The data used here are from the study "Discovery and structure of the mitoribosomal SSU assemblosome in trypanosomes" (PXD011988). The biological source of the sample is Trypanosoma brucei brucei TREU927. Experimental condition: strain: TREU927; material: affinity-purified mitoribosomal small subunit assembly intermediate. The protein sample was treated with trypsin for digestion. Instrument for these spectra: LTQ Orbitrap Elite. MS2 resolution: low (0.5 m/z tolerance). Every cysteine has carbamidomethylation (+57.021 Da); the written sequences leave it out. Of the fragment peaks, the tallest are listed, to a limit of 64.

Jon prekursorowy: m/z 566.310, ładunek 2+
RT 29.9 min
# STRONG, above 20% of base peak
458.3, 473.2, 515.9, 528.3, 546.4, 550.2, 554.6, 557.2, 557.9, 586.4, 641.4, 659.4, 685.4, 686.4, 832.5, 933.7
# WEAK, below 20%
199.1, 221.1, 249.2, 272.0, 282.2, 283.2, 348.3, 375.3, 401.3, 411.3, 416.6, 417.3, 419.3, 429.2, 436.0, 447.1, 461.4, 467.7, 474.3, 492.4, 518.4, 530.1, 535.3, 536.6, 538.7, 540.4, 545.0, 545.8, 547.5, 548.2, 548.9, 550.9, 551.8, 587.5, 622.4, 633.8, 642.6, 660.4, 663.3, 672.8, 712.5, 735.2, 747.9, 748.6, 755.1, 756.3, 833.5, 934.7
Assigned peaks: 473.2 y4+; 586.4 y5+; 685.4 y6+; 832.5 y7+; 933.7 y8+; 515.9 y9++; 199.1 b2+; 447.1 b4+; 546.4 b5+; 659.4 b6+; 756.3 b7+; 282.2 b3-H2O+; 429.2 b4-H2O+; 528.3 b5-H2O+; 641.4 b6-H2O+; 419.3 a4+; 518.4 a5+; 557.2 parent-H2O++; 474.3 y4+ M+1; 547.5 b5+ M+1; 587.5 y5+ M+1; 642.6 b6-H2O+ M+1; 660.4 b6+ M+1; 686.4 y6+ M+1; 833.5 y7+ M+1; 934.7 y8+ M+1
ID: TPTFVLPNSR (firm, 99%)
Molecular formula: C51H82N14O15
Explained intensity: 63%
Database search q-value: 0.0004
Protein match: Uncharacterized protein (Tb10.389.0290, Q388T0)
Protein's organism: Trypanosoma brucei
Measured neutral mass: 1130.605 Da
Order not fixed by the main ion series: N8-R10